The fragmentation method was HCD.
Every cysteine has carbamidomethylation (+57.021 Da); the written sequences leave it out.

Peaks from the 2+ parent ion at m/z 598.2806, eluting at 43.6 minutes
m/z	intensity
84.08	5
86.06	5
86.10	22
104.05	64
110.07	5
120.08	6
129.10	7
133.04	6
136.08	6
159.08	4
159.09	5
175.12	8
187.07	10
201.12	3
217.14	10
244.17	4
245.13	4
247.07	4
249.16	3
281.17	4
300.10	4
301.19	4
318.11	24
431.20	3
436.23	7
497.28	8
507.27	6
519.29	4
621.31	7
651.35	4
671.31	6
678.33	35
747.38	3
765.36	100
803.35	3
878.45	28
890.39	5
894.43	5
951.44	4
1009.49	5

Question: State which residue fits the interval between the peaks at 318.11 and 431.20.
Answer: The interval measures 113.09 and matches leucine or isoleucine (L/I), residue mass 113.08.

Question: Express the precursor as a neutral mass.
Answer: With 1.00728 as the proton mass, (m/z − 1.00728) × 2 = 1194.547 Da.

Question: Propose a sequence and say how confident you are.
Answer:
* ADMLSGNAGGFR (confident)

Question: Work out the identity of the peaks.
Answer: y8 at 765.36, immonium M at 104.05, y7 at 678.33, y9 at 878.45, b3 at 318.11, immonium L/I at 86.10, internal ML-CO at 217.14, b2 at 187.07, y1 at 175.12, y4 at 436.23, y6 at 621.31, immonium F at 120.08, y5 at 507.27, y10 at 1009.49, internal ML at 245.13, a2 at 159.08, internal DM at 247.07, b3-H2O at 300.10, internal LS at 201.12, b4 at 431.20

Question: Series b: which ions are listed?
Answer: b2, b3 and b4.